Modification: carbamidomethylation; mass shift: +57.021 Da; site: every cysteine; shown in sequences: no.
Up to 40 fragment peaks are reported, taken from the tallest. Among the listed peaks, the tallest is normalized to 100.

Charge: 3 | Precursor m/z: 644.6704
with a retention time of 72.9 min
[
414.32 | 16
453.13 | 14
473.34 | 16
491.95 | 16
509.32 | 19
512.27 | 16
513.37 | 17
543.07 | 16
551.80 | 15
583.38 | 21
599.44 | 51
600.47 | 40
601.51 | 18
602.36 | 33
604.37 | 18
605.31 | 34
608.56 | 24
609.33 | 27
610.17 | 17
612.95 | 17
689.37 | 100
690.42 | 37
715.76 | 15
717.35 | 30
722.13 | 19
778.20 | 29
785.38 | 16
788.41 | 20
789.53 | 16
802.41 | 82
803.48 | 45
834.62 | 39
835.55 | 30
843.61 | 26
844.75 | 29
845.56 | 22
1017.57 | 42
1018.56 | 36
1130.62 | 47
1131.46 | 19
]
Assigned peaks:
y4: 473.34
y5 +E: 602.36
y6 +S: 689.37
y7 +L: 802.41
y11(2+): 608.56
y15(2+): 843.61
b5: 604.37
b6 +I: 717.35
b7 +A: 788.41
b9 +ND: 1017.57
b9(2+): 509.32
b10 +I: 1130.62
y7-NH3 or b14-H2O(2+): 785.38
y6 iso1: 690.42
y7 iso1: 803.48
b10 iso1: 1131.46
Putative peptide: VFLDEIANDILSEQTPK (confident, 99%)
Monoisotopic mass: 1930.9888 Da
Precursor mass error: +0.3 ppm
Matched intensity: 50%
Backbone bonds with an ion: 9 of 16
Protein: Replication factor C (TCDM_05960, V5BM57)
Species: Trypanosoma cruzi
Order not shown by the fragments: V1-F2, L3-E5, N8-D9, Q14-K17

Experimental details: The sample originates from Trypanosoma cruzi Dm28c. Recorded for this sample: strain: Dm28c; genotype: wild type. Peptides were produced with trypsin as the protease. The mass spectrometer used for acquisition was LTQ Orbitrap XL ETD. Fragment m/z values are accurate only to about 0.5.